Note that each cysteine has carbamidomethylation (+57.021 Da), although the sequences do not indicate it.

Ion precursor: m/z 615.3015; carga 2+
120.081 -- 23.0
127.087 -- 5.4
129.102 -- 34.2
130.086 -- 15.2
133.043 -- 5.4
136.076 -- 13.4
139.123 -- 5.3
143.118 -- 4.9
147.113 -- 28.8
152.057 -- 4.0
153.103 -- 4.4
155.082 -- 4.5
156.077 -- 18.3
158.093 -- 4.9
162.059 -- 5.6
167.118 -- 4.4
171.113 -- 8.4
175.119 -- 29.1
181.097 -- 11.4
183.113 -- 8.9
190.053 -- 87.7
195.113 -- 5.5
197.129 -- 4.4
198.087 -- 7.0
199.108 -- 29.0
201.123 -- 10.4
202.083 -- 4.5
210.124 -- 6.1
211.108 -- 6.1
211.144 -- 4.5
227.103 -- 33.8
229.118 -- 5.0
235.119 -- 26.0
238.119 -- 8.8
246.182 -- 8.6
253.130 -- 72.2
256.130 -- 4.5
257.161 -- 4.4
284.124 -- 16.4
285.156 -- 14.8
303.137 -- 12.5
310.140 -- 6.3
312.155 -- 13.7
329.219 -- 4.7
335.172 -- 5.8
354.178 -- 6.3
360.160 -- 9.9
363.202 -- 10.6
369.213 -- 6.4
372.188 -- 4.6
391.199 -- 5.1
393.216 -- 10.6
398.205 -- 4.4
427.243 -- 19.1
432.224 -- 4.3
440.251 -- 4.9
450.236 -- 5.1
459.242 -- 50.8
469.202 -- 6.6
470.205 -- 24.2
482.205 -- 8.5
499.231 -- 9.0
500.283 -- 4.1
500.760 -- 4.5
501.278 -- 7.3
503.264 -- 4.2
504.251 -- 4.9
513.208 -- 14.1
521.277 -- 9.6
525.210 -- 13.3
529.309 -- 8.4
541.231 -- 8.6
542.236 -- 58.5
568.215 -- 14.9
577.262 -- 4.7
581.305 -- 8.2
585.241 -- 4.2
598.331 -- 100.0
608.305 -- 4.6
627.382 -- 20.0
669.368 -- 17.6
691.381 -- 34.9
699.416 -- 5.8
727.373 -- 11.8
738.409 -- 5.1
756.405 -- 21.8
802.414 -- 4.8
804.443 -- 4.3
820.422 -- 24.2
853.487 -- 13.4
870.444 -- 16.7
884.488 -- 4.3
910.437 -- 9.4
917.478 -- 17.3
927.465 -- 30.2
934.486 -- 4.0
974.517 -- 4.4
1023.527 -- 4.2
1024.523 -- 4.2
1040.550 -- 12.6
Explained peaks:
175.119	y1
501.278	y5
598.331	y6
669.368	y7
756.405	y8
870.444	y9
927.465	y10
1040.550	y11
190.053	b1
303.137	b2
360.160	b3
158.093	y1-NH3
581.305	y6-NH3
910.437	y10-NH3
1023.527	y11-NH3
162.059	a1
238.119	int. SAP-H2O
256.130	int. SAP
285.156	int. LGN
372.188	int. LGNS
1024.523	y11-NH3 isotope
Sequence: [Acetyl]-M[Oxidation]LGNSAPGPATR
ID confidence: 99%
Elemental formula: C50H84N16O18S | Theoretical neutral mass: 1228.5870 Da | Error: +1.2 ppm | Matched intensity: 30% | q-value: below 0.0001 | From protein: Cyclin-A2 (CCNA2, P20248) | Precursor neutral mass: 1228.588 Da | Order not fixed by the main ion series: G8-T11

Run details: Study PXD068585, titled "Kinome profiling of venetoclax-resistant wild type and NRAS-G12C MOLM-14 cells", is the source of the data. Sample species: Homo sapiens. Recorded for this sample: strain: MOLM-14; material: cells; genotype: NRAS G12C; extract: multiplexed kinase inhibitor bead enrichment. The protease used was trypsin. Recorded with HCD fragmentation (instrument: Q Exactive HF).